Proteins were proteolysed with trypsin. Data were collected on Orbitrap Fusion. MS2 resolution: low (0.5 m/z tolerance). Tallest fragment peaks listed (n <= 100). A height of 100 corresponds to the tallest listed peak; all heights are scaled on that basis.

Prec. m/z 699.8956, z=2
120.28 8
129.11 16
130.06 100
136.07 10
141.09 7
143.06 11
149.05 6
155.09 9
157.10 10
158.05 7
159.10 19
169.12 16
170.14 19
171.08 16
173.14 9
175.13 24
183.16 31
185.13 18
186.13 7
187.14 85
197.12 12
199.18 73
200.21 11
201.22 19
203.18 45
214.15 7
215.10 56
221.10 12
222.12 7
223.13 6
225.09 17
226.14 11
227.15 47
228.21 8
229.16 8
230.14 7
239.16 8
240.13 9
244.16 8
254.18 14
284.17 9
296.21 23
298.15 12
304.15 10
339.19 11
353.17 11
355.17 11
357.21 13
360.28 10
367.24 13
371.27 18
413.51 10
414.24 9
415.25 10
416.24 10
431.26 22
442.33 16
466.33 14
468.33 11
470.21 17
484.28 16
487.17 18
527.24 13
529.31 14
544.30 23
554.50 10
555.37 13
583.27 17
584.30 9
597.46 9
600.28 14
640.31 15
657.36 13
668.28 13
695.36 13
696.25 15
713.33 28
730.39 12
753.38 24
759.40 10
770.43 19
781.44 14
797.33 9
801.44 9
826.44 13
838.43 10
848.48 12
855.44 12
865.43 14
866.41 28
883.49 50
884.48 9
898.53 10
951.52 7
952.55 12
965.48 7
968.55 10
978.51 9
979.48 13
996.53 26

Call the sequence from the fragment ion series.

A precursor at m/z 699.8956 with charge 2+ means a neutral mass of 1397.777 Da.

b ions in order from the N-terminus, measured from a proton (1.007):
b2 227.15: +226.14 = a gap that may be E + P, or L/I + L/I (this step gives no order)
b3 298.15: +71.00 = A
b4 355.17: +57.02 = G
b5 470.21: +115.04 = D
b6 584.30: +114.09 = N
b7 713.33: +129.03 = E
b8 826.44: +113.11 = L/I
b9 883.49: +57.05 = G
b10 996.53: +113.04 = L/I
Delta (MH+ - H2O - last b): 384.24 = a stretch of undetermined residues

Combined: [gap 226.14]AGDNELGL[gap 384.24]. These steps give only the mass of each gap. I and L are not distinguished.

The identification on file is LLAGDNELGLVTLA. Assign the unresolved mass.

226.14 = LL (calculated 226.168)
384.24 = VTLA (calculated 384.237)
Calculated mass 1397.777 Da; observed 1397.777 Da.

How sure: very high
Assigned peaks: y(2)-H2O at 185.13; a(2) at 199.18; y(2) at 203.18; b(2) at 227.15; b(3) at 298.15; y(3) at 304.15; b(4) at 355.17; b(5) at 470.21; y(6)-H2O at 555.37; b(6) at 584.30; b(7)-H2O at 695.36; b(7) at 713.33; b(8) at 826.44; b(9)-H2O at 865.43; b(9)-NH3 at 866.41; b(9) at 883.49; b(9) iso1 at 884.48; b(10)-H2O at 978.51; b(10)-NH3 at 979.48; b(10) at 996.53